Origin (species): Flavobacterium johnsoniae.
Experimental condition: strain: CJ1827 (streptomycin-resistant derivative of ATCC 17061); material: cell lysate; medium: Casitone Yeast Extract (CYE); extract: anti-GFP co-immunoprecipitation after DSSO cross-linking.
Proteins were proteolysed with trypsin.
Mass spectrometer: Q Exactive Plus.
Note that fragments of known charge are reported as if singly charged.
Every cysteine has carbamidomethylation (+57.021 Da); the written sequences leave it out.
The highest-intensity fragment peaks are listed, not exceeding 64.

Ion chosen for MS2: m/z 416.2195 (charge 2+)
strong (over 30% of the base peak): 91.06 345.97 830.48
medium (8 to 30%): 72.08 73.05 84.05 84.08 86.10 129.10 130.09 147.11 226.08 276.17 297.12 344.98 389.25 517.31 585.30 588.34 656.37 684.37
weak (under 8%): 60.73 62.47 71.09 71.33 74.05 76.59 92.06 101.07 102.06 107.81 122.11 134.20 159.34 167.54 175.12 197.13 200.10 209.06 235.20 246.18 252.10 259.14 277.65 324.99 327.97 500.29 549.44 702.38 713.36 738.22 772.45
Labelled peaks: 175.12 = y1; 276.17 = y2; 389.25 = y3; 517.31 = y4; 588.34 = y5; 702.38 = y6; 259.14 = y2-17; 500.29 = y4-17; 684.37 = y6-18; 226.08 = b2-18; 297.12 = b3-18; 102.06 = a1; 84.05 = immonium E-18; 86.10 = immonium L/I; 101.07 = immonium Q
ID: ENAQITR
Confidence in the match: very strong, 99%
Mods: none; Molecular formula: C33H58N12O13; Intensity explained: 26%; Bond coverage: 6 of 6; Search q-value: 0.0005; Source protein: Beta-glucosidase (SAMN05444388_104193, A0A1M5MJ24); Residues: 395-401; Taxon: Flavobacterium johnsoniae; Order not fixed by the main ion series: none